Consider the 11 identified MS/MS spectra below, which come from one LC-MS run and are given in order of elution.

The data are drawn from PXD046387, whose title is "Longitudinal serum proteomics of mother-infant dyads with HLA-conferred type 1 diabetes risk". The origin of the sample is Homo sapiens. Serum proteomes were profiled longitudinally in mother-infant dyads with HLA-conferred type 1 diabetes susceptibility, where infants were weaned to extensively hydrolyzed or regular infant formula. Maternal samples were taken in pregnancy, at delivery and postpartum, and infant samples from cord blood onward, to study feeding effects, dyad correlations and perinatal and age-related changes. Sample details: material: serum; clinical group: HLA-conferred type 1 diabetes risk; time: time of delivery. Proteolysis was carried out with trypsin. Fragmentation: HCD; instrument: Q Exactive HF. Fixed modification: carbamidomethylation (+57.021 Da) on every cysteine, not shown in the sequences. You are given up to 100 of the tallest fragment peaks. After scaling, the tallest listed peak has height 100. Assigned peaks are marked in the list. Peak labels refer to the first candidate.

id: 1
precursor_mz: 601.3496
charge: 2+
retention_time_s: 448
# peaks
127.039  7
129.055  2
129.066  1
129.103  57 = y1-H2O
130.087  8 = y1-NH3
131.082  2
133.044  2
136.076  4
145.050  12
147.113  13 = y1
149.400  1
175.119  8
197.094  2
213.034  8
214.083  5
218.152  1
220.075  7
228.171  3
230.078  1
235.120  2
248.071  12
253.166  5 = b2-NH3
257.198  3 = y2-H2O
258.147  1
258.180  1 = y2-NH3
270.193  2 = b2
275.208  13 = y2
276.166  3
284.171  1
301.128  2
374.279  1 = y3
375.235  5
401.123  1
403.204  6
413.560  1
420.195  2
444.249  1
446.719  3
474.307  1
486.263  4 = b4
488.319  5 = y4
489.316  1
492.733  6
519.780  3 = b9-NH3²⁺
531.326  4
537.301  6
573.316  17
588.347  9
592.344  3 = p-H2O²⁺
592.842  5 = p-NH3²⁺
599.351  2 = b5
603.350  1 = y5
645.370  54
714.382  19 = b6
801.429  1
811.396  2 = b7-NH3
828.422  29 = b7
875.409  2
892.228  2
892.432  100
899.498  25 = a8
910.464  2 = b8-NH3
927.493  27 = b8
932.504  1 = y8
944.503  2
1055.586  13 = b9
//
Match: LRSEIDNVKK
Match probability: 99%
Other candidates: -
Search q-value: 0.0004; Taxon: Homo sapiens; Stretches of unproven order: L1-R2, S3-E4

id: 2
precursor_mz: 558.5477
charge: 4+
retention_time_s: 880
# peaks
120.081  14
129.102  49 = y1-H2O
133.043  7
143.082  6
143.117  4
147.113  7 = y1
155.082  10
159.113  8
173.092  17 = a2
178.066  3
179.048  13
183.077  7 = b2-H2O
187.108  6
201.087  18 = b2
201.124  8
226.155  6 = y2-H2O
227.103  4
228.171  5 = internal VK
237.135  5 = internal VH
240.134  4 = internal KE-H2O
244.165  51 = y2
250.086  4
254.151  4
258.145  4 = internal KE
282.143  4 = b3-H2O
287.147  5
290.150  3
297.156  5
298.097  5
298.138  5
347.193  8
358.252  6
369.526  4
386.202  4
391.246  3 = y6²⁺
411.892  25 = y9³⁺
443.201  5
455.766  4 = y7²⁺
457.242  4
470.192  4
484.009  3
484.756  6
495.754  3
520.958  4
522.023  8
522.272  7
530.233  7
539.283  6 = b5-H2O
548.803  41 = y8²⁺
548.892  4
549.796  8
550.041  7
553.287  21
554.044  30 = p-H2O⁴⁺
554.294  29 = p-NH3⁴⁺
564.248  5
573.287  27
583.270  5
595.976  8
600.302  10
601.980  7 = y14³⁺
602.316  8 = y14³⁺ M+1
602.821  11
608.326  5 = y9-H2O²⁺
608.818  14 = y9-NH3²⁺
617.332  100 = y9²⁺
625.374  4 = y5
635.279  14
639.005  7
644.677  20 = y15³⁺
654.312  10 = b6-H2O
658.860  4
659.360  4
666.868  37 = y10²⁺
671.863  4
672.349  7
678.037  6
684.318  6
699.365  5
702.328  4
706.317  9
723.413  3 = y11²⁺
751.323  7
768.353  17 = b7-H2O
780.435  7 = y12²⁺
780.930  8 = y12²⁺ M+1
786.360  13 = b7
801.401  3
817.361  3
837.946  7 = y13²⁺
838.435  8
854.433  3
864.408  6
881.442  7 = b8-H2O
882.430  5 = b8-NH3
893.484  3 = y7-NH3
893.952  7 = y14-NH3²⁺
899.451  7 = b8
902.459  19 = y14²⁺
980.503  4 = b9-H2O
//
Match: EAVKEDNLVHWERPQRPK
Match probability: 99%
Other candidates: -
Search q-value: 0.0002; Taxon: Homo sapiens; Stretches of unproven order: E1-A2, P14-R16

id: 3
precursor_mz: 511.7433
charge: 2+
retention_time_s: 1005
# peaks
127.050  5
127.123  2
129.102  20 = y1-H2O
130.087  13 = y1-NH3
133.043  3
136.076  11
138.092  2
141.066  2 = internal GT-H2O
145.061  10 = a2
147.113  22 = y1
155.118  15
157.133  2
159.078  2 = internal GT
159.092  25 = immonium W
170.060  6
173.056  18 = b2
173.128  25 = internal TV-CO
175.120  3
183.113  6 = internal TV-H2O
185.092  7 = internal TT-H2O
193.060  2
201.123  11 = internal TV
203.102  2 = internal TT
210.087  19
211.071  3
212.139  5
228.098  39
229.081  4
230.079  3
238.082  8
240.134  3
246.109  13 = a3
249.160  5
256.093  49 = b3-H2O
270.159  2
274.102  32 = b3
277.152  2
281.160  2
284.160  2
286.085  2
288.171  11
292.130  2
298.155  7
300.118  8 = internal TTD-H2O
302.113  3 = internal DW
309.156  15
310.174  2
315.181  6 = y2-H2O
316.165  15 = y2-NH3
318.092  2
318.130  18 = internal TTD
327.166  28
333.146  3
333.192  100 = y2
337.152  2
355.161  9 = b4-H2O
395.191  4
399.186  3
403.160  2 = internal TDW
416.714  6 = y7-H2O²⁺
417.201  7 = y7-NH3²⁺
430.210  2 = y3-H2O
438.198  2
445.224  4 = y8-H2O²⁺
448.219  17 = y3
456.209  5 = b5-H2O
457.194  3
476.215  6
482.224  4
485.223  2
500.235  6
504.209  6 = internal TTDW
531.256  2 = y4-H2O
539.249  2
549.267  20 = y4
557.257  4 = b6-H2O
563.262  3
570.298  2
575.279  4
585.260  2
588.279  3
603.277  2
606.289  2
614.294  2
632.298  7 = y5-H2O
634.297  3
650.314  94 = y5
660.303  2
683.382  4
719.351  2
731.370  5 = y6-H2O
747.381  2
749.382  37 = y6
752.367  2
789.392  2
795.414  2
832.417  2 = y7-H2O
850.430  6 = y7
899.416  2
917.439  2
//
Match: DGTVTTDWK
Match probability: 99%
Other candidates: -
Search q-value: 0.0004; Taxon: Homo sapiens; Stretches of unproven order: D1-G2

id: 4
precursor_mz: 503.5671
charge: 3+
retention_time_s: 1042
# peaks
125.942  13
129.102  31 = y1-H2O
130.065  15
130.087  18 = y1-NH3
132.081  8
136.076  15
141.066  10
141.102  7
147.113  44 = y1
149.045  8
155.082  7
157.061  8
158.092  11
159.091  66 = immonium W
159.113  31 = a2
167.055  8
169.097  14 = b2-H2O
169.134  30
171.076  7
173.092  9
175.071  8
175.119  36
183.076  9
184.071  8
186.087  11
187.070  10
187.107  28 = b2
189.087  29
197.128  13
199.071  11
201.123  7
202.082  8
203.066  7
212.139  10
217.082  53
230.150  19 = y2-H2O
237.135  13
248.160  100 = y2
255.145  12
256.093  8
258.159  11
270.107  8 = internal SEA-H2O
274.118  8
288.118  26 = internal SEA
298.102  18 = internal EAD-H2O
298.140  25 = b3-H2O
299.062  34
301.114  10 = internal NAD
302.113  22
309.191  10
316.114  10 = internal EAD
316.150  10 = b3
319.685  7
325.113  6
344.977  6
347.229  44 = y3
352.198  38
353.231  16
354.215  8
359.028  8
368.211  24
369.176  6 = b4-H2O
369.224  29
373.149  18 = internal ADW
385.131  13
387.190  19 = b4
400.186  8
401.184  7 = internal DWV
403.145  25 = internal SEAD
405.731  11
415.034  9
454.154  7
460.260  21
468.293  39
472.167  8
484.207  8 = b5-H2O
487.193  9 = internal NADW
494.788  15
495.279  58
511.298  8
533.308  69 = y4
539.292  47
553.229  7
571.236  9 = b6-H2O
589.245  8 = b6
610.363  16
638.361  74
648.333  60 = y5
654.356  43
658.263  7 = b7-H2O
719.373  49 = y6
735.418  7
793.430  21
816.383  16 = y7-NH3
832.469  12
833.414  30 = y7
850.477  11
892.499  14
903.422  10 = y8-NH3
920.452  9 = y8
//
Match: VSEADSSNADWVTK
Match probability: 99%
Other candidates: -
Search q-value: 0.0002; Taxon: Homo sapiens; Stretches of unproven order: V1-S2, D5-S6

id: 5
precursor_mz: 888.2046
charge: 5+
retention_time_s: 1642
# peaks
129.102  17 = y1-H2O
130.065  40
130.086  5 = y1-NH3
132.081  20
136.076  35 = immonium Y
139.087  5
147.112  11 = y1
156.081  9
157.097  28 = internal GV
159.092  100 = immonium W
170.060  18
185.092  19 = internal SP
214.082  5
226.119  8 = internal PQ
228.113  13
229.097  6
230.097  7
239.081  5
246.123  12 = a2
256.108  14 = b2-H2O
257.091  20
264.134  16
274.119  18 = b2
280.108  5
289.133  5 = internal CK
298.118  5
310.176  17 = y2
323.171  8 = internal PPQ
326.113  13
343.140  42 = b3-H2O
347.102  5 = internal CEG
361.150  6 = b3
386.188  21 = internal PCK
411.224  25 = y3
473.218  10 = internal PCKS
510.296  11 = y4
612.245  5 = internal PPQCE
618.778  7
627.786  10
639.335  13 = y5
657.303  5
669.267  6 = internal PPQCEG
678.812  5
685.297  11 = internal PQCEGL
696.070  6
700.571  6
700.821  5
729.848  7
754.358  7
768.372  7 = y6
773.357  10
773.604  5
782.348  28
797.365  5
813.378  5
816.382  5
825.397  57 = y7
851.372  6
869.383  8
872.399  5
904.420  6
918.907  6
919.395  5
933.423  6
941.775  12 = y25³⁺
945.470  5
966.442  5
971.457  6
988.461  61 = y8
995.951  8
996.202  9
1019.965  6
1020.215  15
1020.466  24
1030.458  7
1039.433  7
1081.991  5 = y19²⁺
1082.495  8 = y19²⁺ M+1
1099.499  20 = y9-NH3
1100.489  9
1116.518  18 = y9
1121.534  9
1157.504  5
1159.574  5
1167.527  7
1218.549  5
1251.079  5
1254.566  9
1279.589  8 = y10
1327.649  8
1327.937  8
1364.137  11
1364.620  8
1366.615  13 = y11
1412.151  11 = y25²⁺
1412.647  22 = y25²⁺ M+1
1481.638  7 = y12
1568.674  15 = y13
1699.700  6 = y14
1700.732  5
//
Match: WSSPPQCEGLPCKSPPEISHGVVAHMSDSYQYGEEVTYK
Match probability: 99%
Other candidates: -
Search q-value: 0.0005; Taxon: Homo sapiens; Stretches of unproven order: W1-S2, P4-S14, P15-H20, G21-H25

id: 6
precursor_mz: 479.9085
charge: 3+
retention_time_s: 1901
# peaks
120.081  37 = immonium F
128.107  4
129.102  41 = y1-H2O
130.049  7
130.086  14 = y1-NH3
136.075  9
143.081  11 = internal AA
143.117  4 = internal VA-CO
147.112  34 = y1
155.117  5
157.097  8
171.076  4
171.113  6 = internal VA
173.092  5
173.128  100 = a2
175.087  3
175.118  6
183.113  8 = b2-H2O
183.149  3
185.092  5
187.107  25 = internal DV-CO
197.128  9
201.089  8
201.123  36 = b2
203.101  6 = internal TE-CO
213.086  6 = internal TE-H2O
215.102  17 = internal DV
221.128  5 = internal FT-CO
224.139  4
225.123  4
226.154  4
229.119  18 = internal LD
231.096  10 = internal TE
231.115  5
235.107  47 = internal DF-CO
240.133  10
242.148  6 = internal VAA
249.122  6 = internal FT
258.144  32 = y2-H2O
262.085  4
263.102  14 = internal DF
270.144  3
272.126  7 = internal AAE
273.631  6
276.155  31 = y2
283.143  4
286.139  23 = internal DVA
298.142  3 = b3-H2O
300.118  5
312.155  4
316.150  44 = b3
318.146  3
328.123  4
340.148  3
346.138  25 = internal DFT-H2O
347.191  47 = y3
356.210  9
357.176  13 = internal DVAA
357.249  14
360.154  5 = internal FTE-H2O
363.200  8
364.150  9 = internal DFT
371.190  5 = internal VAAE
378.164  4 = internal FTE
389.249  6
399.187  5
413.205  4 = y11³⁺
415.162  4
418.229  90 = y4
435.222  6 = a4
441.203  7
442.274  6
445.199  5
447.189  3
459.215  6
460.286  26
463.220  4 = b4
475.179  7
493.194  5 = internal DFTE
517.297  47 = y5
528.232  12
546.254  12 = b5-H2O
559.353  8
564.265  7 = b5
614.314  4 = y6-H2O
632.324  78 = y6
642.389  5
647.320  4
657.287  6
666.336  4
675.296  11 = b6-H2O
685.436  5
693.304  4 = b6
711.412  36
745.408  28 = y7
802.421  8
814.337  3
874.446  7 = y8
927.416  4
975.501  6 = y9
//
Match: SLDFTELDVAAEK
Match probability: 99%
Other candidates: -
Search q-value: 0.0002; Taxon: Homo sapiens; Stretches of unproven order: S1-L2

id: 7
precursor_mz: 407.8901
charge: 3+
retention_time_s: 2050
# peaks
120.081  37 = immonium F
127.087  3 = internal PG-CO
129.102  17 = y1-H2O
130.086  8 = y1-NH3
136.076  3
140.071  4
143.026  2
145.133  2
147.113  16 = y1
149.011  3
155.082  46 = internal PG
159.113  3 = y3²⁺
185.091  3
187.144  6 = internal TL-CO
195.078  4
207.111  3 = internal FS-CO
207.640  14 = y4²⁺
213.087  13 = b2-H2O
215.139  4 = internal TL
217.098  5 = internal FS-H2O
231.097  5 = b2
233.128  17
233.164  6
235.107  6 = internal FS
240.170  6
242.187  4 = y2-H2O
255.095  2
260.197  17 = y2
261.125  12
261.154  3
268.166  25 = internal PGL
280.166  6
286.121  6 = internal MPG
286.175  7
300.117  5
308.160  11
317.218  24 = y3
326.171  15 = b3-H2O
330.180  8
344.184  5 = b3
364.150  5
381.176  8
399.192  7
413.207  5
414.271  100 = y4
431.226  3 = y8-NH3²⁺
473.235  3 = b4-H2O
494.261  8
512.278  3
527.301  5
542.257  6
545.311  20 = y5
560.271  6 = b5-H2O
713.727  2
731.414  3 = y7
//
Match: ETLFSVMPGLK
Match probability: 99%
Other candidates: -
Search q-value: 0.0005; Taxon: Homo sapiens; Stretches of unproven order: E1-T2, S5-V6

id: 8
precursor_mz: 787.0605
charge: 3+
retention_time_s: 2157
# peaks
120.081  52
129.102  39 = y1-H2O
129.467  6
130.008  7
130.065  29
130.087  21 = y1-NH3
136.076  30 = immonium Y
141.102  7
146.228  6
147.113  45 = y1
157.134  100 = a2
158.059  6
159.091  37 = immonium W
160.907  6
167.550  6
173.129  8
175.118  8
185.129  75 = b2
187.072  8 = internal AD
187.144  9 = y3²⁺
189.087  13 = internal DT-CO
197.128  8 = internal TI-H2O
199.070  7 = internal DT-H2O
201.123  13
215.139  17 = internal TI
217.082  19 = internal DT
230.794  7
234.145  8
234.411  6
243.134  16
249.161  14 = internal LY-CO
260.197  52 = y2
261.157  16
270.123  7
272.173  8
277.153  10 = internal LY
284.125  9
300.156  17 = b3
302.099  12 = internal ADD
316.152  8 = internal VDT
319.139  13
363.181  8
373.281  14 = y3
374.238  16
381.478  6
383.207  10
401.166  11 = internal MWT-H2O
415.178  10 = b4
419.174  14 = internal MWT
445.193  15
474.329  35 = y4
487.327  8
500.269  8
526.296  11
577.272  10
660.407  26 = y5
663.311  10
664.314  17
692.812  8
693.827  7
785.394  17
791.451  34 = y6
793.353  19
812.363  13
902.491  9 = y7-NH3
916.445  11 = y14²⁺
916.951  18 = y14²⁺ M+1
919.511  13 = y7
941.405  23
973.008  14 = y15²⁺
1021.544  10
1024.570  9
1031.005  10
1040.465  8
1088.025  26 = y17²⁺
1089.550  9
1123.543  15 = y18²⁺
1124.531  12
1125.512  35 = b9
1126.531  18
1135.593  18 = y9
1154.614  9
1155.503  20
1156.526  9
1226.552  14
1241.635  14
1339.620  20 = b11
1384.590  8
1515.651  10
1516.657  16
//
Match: LADDLYRYDVDTQMWTILK
Match probability: 99%
Other candidates: -
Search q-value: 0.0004; Taxon: Homo sapiens; Stretches of unproven order: Y6-D9

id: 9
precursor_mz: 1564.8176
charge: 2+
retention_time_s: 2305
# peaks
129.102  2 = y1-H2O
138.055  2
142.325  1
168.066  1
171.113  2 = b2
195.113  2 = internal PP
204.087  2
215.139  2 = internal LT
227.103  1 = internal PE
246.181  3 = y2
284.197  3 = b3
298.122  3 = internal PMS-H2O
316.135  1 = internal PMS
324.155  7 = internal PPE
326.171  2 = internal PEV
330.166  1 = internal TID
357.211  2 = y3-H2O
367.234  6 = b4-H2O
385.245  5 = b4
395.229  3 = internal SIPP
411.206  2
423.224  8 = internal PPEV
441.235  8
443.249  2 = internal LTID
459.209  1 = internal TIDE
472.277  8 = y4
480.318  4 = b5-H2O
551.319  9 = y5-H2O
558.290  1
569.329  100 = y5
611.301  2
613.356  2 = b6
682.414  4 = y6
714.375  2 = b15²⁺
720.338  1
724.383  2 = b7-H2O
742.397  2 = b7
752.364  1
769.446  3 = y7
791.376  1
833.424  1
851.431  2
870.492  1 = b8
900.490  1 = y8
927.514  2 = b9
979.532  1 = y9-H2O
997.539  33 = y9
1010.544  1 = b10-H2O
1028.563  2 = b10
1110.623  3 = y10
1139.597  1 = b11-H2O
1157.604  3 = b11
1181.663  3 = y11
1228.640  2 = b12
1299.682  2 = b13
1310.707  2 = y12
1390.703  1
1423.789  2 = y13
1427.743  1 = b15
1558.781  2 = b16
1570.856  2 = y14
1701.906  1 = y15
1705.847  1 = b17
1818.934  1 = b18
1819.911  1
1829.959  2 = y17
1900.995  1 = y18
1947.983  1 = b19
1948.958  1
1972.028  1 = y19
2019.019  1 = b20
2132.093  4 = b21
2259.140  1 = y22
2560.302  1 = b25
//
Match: AVLTIDEKGTEAAGAMFLEAIPMSIPPEVK
Match probability: 99%
Other candidates: -
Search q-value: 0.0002; Taxon: Homo sapiens; Stretches of unproven order: A1-V2, I5-D6, G14-A15, P27-E28, V29-K30

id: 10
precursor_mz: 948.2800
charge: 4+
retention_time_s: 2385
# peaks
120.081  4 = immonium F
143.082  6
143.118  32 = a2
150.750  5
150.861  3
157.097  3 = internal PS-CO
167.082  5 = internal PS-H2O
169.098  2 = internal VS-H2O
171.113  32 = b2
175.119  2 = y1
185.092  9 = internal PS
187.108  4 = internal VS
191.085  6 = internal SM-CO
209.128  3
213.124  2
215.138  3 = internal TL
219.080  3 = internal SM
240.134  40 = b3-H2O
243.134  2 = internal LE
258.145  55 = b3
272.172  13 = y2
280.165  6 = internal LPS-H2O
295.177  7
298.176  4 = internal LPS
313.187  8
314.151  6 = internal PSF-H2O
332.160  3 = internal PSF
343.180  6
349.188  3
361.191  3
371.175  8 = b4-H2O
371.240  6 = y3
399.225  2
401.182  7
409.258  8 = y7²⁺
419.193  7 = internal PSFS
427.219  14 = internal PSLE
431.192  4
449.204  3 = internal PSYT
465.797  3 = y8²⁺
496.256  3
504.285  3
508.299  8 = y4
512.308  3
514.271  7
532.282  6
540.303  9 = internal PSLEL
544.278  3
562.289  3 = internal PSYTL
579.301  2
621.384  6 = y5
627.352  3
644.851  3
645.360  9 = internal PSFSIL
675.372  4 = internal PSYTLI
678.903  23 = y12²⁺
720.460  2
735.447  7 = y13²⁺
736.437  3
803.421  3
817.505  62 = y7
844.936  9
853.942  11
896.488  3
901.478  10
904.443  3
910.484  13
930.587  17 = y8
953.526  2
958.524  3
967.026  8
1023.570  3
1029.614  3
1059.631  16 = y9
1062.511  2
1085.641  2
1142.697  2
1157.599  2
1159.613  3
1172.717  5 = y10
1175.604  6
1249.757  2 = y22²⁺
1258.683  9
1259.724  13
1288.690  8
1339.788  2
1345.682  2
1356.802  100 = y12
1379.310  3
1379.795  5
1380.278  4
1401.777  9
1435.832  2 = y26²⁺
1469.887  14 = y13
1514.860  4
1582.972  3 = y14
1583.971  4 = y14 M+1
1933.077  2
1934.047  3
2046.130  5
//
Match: AVSMPSFSILGSDVRVPSYTLILPSLELPVLHVPR
Match probability: 99%
Other candidates: -
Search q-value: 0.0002; Taxon: Homo sapiens; Stretches of unproven order: A1-V2, M4-I9, L10-D13, V14-L21, P24-S25, P29-V30

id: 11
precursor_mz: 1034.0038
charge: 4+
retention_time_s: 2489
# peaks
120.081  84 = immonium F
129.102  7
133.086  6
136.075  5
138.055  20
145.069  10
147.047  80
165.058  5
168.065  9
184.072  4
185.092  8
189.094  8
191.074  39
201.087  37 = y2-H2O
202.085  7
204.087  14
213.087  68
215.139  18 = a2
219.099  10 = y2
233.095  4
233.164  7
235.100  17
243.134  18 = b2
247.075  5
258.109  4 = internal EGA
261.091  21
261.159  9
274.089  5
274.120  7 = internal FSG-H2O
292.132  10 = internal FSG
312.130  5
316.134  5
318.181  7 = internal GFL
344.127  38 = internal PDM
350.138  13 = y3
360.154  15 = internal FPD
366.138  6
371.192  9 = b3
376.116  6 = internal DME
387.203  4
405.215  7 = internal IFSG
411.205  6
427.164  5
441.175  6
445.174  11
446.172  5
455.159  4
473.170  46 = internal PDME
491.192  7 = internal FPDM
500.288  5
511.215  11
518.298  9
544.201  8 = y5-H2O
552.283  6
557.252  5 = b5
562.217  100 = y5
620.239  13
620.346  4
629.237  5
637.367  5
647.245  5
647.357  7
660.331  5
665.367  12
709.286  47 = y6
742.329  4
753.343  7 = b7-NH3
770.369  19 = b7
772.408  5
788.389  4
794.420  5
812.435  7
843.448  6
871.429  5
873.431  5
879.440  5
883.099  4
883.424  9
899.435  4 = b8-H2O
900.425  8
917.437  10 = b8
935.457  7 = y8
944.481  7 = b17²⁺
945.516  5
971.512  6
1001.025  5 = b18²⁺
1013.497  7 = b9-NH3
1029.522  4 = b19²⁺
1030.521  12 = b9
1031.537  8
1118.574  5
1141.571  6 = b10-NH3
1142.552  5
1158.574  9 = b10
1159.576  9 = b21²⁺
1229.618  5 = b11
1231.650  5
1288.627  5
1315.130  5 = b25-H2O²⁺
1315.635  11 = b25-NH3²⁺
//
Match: LEQGENVFLQATDKNSLLGMEGANSIFSGFLLFPDMEA
Match probability: 90%
Other candidates: -
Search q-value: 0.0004; Taxon: Homo sapiens; Stretches of unproven order: L1-E2, G4-E5, N6-V7, T12-L17, M20-E21, G22-F30, P34-D35, E37-A38